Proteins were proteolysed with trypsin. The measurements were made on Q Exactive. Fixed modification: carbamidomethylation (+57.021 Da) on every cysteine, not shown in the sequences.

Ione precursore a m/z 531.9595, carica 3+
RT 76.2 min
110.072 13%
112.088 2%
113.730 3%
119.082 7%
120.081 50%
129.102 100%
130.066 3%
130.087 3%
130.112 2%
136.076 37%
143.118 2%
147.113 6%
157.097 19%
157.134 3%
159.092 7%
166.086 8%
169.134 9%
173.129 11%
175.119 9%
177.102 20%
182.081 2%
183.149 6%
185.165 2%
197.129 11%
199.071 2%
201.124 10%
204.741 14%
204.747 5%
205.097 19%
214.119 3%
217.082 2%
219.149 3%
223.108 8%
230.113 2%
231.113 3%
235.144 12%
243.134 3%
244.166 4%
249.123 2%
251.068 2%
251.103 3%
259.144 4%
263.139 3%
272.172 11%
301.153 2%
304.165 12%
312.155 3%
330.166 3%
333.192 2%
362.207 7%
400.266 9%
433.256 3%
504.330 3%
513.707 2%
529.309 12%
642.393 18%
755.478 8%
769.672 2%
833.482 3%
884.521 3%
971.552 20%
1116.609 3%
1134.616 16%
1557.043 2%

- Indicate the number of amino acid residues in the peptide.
  14 residues.

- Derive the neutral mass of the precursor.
  First m/z − 1.00728, then × 3: 1592.857 Da.

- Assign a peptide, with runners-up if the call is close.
  GVGFVYSELLEKPR
P(correct): 0.99
Runners-up: none found

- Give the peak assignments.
  112.088 → imm R-NH3
120.081 → imm F
129.102 → a2
136.076 → imm Y
157.097 → b2
175.119 → y1
177.102 → internal GF-CO
199.071 → internal SE-H2O
205.097 → internal GF
214.119 → b3
217.082 → internal SE
223.108 → internal YS-CO
235.144 → internal VY-CO
243.134 → internal EL
251.103 → internal YS
263.139 → internal VY
272.172 → y2
304.165 → internal VGF
312.155 → internal SEL-H2O
330.166 → internal SEL
400.266 → y3
529.309 → y4
642.393 → y5
755.478 → y6
884.521 → y7
971.552 → y8
1116.609 → y9-H2O
1134.616 → y9

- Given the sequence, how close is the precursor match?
  From the calculated m/z, 531.9594, an error of +0.3 ppm follows.

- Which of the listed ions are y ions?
  y1, y2, y3, y4, y5, y6, y7, y8 and y9.